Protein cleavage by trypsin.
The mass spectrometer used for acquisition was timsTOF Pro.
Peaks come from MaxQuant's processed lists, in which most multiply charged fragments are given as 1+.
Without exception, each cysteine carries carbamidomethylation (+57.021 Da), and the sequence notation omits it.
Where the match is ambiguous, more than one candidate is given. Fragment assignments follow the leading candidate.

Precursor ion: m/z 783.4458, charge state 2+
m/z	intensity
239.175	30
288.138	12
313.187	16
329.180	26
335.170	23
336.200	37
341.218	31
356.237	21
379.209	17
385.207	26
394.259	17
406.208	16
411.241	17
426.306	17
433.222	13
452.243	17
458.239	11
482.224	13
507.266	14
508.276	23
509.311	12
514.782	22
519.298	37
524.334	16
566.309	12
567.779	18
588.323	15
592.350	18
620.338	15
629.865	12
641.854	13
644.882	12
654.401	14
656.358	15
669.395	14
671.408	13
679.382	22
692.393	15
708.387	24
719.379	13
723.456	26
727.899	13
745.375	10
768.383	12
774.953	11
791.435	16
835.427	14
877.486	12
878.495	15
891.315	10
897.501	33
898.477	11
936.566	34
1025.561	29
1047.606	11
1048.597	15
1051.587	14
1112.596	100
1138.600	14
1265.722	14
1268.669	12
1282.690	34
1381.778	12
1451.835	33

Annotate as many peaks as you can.
313.187 (int. AIQ) | 335.170 (y3+) | 341.218 (b4+) | 379.209 (int. IQH) | 406.208 (y4+) | 519.298 (y5+) | 641.854 (y13++) | 644.882 (b14++) | 656.358 (y6+) | 669.395 (b8+) | 897.501 (y8+) | 1025.561 (y10+) | 1047.606 (b11+) | 1112.596 (y11+) | 1282.690 (y13+) | 1381.778 (y14+)

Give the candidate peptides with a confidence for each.
#1 IAVGISGAIQHLAGMK - firm, 99%

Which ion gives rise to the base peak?
m/z 1112.596 represents y11+, namely the last 11 residues (SGAIQHLAGMK), charge 1+.

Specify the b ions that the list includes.
b4, b8, b11 and b14.

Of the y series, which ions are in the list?
y3, y4, y5, y6, y8, y10, y11, y13 and y14.